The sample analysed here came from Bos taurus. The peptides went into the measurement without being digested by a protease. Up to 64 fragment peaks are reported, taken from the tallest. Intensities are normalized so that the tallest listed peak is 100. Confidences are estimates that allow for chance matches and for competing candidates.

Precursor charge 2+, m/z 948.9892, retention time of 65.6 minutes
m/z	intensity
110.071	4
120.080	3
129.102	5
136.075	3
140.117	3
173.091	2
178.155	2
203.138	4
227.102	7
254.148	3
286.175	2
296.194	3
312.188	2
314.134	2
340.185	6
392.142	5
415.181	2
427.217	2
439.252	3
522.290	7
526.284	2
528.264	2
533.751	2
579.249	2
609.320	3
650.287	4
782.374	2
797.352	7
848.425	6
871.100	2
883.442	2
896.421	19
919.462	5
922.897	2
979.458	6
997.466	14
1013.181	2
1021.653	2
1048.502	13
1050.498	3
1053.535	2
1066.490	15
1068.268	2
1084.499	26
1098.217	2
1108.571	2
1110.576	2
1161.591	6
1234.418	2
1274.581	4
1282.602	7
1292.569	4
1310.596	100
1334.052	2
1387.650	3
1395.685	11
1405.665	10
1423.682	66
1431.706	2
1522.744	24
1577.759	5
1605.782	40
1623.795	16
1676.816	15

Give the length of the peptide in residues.
Number of residues: 18.

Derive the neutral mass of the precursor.
First m/z − 1.00728, then × 2: 1895.964 Da.

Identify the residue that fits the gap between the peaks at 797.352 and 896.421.
For a gap of 99.069, the match is valine (V), with residue mass 99.068.

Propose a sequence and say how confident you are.
NPETHAFVTSPEIVTALA (99%)

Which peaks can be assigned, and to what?
110.07 H immonium, 120.08 F immonium, 173.09 int(TA), 203.14 y2, 227.10 int(PE), 286.18 int(TAL), 314.13 int(SPE), 340.19 int(PEI), 415.18 int(TSPE), 427.22 int(SPEI), 439.25 int(PEIV), 533.75 b10-H2O++, 579.25 b5, 650.29 b6, 797.35 b7, 896.42 b8, 979.46 b9-H2O, 997.47 b9, 1066.49 b10-H2O, 1084.50 b10, 1282.60 a12, 1310.60 b12, 1395.69 a13, 1405.67 b13-H2O, 1423.68 b13, 1522.74 b14, 1605.78 b15-H2O, 1623.80 b15, 1676.82 b16-H2O

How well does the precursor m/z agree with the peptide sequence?
m/z (calc) = 948.9887; error = +0.5 ppm.

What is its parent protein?
Aconitate hydratase, mitochondrial (ACO2, P20004), residues 483 to 500.

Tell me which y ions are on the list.
y2.

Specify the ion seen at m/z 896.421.
The peak at m/z 896.421 is assigned to b8, which represents the first 8 residues (NPETHAFV), charge 1+.